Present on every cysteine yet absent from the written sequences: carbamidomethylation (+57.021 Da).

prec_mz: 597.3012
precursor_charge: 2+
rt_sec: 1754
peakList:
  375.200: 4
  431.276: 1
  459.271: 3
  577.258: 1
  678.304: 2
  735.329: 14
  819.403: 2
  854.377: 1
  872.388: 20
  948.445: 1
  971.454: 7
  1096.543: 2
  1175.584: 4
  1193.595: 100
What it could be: {"TLVGQ[-17.0265]HEAEAR": "30%", "something unlisted": "70%"}
Neutral mass: 1192.588 Da
Marked peaks: y3 (375.20), b8 (819.40), b9 (948.45), precursor (1193.60)

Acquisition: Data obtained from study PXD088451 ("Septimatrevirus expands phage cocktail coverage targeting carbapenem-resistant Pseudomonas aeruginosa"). Proteolytic enzyme: trypsin. Recorded on timsTOF HT.